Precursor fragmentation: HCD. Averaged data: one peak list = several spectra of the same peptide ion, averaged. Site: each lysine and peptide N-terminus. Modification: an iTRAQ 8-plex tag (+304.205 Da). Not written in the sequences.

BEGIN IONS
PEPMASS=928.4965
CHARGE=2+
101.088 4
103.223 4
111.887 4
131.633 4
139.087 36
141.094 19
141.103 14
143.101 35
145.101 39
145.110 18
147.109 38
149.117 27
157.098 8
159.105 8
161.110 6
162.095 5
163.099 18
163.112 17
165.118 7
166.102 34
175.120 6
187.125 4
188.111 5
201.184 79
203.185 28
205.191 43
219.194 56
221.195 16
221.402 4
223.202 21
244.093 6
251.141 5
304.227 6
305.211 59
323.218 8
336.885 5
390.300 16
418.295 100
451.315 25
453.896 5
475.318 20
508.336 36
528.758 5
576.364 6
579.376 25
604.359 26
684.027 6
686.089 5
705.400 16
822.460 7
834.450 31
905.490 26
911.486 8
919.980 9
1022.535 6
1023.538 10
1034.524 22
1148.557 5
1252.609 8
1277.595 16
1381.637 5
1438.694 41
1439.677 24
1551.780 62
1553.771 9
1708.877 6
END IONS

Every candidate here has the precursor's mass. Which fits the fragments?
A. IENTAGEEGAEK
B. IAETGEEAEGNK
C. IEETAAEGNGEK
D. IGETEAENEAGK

D fits best.

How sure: 0.99
Peak annotations: {"305.211": "tag ion", "390.300": "a1", "418.295": "b1", "451.315": "y1", "475.318": "b2", "508.336": "y2", "576.364": "a3", "579.376": "y3", "604.359": "b3", "705.400": "b4", "822.460": "y5", "834.450": "b5", "905.490": "b6", "919.980": "prec-NH3++", "1022.535": "y7", "1034.524": "b7", "1148.557": "b8", "1252.609": "y9", "1277.595": "b9", "1381.637": "y10", "1438.694": "y11", "1439.677": "y11 M+1"}